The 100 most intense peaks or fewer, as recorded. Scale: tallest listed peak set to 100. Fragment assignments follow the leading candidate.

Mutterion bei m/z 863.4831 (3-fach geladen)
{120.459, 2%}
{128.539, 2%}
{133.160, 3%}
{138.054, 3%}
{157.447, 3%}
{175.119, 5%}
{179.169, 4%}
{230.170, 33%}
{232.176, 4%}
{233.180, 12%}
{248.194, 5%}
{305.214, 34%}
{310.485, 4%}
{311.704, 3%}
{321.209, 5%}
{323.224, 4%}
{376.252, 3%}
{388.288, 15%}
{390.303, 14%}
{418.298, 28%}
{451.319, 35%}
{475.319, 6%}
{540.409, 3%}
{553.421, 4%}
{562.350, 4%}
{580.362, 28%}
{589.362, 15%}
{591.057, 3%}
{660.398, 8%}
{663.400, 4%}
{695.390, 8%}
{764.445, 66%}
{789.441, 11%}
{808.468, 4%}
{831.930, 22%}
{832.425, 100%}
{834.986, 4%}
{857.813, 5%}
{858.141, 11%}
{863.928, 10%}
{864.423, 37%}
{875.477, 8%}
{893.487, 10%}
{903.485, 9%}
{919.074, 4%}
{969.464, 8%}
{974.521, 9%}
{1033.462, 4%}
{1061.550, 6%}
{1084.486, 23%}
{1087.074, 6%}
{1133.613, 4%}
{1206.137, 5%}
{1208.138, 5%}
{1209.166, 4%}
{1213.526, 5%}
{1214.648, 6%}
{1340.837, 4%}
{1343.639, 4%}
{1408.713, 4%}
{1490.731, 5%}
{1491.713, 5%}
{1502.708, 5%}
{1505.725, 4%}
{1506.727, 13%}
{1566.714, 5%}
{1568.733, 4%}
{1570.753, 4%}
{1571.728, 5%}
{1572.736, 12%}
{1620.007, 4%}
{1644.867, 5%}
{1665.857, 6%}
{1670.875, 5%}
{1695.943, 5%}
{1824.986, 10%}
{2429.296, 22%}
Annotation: 451.319 y1 | 580.362 y2 | 764.445 y4 | 893.487 y5 | 663.400 y6^2 | 418.298 b1 | 475.319 b2 | 589.362 b3 | 660.398 b4 | 789.441 b5 | 903.485 b6 | 974.521 b7 | 1061.550 b8 | 1695.943 b11 | 1824.986 b12 | 562.350 y2-H2O | 875.477 y5-H2O | 390.303 a1 | 857.813 parent-NH3^3 | 305.214 cleaved tag | 858.141 parent-NH3^3 iso1
Leading candidate: [TMTpro]-IGNAENASTTK[TMTpro]EPSEK[TMTpro] - 0.99
Modified residues: a TMTpro tag on the N-terminus, a TMTpro tag on K11 and a TMTpro tag on K16
Calculated mass: 2587.4275 Da
Error: -0.0 ppm
Backbone bonds with an ion: 13 of 15
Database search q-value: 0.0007
Protein match: E3 ubiquitin-protein ligase RBBP6 (Rbbp6, P97868)
Taxon: Mus musculus
Observed mass: 2587.427 Da
Residues whose order the peaks leave open: P13-S14

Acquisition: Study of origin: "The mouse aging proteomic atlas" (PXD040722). The sample was sourced from Mus musculus. Conditions of this sample: strain: C57BL/6J; genotype: wild type; mixed in run: ages 6, 15, 24 and 30 months. Enzyme: trypsin. Instrument | Orbitrap Fusion Lumos.